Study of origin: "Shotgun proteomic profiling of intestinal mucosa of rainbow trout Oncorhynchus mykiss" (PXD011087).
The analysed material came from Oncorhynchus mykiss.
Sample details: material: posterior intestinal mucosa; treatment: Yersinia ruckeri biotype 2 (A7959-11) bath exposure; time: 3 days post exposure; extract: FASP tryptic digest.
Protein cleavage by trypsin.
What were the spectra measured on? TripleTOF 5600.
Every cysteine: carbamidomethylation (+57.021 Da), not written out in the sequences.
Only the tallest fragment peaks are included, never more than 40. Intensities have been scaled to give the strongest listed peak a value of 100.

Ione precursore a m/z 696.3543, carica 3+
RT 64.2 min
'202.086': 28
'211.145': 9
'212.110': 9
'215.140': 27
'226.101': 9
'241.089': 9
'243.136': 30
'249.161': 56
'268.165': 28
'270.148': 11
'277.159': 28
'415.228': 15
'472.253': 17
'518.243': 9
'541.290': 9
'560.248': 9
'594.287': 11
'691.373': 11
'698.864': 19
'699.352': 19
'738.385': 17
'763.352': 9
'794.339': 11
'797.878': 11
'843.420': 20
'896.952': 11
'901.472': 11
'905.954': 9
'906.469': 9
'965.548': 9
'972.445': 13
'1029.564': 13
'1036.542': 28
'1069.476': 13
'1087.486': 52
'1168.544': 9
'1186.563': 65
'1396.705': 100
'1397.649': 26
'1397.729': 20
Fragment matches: 1396.705 is y12, 1186.563 is y10, 249.161 is a2, 1087.486 is y9, 243.136 is internal LE, 277.159 is b2, 215.140 is internal TL, 843.420 is y7, 698.864 is y12^2, 472.253 is y4, 1069.476 is y9-H2O, 972.445 is y8, 691.373 is b6, 896.952 is y16-H2O^2, 905.954 is y16^2, 1168.544 is y10-H2O, 211.145 is internal PI
Best match: YLATLEPIVDEEELSHTK (highly likely, 90%)
Modifications: none
Chemical formula: C93H147N21O33
Calculated monoisotopic mass: 2086.0470 Da
Precursor error: -2.8 ppm
Matched intensity: 60%
Bonds covered: 7 of 17
Observed mass: 2086.041 Da
Order taken from the database: Y1-L2, A3-E6, P7-I8, E12-L14, S15-K18